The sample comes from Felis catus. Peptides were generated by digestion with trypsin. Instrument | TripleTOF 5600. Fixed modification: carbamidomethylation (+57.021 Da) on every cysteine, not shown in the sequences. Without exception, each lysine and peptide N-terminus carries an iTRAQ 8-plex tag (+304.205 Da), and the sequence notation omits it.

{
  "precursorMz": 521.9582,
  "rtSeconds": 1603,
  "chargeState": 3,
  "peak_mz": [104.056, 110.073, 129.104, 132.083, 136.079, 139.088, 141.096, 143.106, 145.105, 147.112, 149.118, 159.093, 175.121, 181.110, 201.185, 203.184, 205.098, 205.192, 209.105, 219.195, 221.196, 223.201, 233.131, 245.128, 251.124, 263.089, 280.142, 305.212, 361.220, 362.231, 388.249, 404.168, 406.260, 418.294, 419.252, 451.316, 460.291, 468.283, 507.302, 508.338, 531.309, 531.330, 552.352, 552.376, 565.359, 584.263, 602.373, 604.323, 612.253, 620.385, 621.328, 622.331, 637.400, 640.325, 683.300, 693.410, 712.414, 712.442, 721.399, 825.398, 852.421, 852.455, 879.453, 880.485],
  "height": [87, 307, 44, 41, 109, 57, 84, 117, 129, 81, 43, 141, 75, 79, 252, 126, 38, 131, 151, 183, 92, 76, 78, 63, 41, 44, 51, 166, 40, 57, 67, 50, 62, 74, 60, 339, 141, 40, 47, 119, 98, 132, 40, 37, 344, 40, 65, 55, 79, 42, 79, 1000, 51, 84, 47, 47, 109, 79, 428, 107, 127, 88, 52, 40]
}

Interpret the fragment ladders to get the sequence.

Precursor m/z = 521.9582, charge = 3+, neutral mass = 1562.853 Da.

Stepping through the y ions from the C-terminus, beginning from water plus a proton (19.018):
y1 451.316: +432.298 = K(+304.21)
y2 508.338: +57.022 = G
y3 565.359: +57.021 = G
From: last y ion; to: whole peptide (MH+); difference: 998.50 = a gap, not read here

b ladder as read from the N-terminus, with a proton (1.007) as the base:
b1 406.260: +405.253 = T with the terminal +304.21
b2 507.302: +101.042 = T
b3 622.331: +115.029 = D
b4 721.399: +99.068 = V
b5 852.455: +131.056 = M

From b 852.455, y 565.359 and the neutral mass: 147.05 = F

Sequence matched: TTDVMFGGK (theoretical mass 1562.859 Da).

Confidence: 0.99
Assignments:
b3	622.331
b4	721.399
y3	565.359
y1	451.316
tag ion	305.212
y2	508.338
b5	852.455
immonium M	104.056
b1	406.260
b3-H2O	604.323
b2	507.302
a4	693.410